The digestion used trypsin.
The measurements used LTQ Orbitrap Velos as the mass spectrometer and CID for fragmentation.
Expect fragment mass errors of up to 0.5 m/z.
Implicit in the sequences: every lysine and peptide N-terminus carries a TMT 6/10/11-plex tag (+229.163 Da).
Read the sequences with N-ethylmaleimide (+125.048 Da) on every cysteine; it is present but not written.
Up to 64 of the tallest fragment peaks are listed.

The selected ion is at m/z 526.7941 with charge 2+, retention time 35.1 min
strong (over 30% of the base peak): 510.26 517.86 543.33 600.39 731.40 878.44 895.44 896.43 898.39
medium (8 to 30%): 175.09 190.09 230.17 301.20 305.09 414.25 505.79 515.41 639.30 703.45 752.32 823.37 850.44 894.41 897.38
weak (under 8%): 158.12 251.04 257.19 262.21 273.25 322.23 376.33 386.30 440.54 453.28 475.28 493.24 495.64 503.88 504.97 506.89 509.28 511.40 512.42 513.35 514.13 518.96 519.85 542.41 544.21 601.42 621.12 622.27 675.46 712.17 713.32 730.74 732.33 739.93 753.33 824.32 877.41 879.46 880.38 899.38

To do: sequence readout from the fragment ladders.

Precursor m/z = 526.7941, charge = 2+, neutral mass = 1051.574 Da.

Series: y; read from: C-terminus; start: water plus a proton (19.018):
y1 175.09: +156.07 = R
y2 322.23: +147.14 = F
y3 453.28: +131.05 = M
y4 510.26: +56.98 = G
y5 639.30: +129.04 = E
y6 752.32: +113.02 = L/I
MH+ - last y ion: 300.26 = A with the terminal +229.16

b ladder (N-terminus first), start = proton (1.007):
b1 301.20: +300.19 = A with the terminal +229.16
b2 414.25: +113.05 = L/I
b3 543.33: +129.08 = E
b4 600.39: +57.06 = G
b5 731.40: +131.01 = M
b6 878.44: +147.04 = F
From the last b ion to the whole peptide (MH+ - H2O): 156.13 = R

Sequence matched: ALEGMFR (theoretical mass 1051.569 Da). These steps cannot tell L from I.

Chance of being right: 99%
Marked peaks: y1-NH3 (158.12) | y1 (175.09) | a1 (273.25) | b1 (301.20) | y2-NH3 (305.09) | y2 (322.23) | a2 (386.30) | b2 (414.25) | y3 (453.28) | y4-NH3 (493.24) | y4 (510.26) | y4 isotope (511.40) | a3 (515.41) | prec-H2O++ (517.86) | b3 (543.33) | b3 isotope (544.21) | b4 (600.39) | b4 isotope (601.42) | y5-NH3 (622.27) | y5 (639.30) | b5-H2O (713.32) | b5 (731.40) | b5 isotope (732.33) | y6 (752.32) | y6 isotope (753.33) | a6 (850.44) | b6 (878.44) | b6 isotope (879.46)